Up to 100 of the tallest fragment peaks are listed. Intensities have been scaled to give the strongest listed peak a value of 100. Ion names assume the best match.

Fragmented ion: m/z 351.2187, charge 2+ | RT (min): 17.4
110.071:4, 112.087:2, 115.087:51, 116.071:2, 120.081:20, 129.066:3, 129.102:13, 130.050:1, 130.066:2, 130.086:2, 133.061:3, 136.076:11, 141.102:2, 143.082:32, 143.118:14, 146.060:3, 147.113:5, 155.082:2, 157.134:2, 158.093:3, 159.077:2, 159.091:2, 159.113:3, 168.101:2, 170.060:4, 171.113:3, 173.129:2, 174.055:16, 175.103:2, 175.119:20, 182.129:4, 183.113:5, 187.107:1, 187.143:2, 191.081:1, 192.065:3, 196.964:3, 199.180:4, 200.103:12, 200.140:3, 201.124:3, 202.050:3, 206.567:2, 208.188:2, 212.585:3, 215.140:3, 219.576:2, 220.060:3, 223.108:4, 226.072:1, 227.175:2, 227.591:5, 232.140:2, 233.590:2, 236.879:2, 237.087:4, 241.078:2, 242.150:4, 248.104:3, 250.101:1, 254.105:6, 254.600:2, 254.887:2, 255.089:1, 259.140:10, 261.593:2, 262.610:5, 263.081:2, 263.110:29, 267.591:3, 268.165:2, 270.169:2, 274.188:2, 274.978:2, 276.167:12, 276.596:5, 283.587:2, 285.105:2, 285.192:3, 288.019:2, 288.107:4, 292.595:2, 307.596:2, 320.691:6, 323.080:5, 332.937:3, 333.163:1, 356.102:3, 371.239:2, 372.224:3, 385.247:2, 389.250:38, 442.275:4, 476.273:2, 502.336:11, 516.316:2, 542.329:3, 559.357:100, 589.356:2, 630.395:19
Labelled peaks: 175.12 -> y1 +R | 276.17 -> y2 +T | 389.25 -> y3 +L | 502.34 -> y4 +L | 559.36 -> y5 +G | 630.40 -> y6 +A | 143.08 -> b2 +AA | 200.10 -> b3 +G | 158.09 -> y1-NH3 | 259.14 -> y2-NH3 | 371.24 -> y3-H2O | 372.22 -> y3-NH3 | 542.33 -> y5-NH3 | 115.09 -> a2 | 129.07 -> internal-AG | 143.12 -> internal-GL-CO | 171.11 -> internal-GL | 187.14 -> internal-LT-CO | 199.18 -> internal-LL-CO | 215.14 -> internal-LT | 227.18 -> internal-LL | 242.15 -> internal-AGL | 385.25 -> internal-GLLT | 112.09 -> immonium R-NH3
Match: AAGLLTR
Chance of being right: 0.99
Other possibilities: nothing close
Chemical formula: C30H56N10O9 | Share of listed intensity explained: 56% | Bond coverage: 6 of 6 | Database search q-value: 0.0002 | Observed mass: 700.423 Da | Order not shown by the fragments: none

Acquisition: Proteolysis: trypsin. The spectra come from Q Exactive, and fragmentation was by HCD.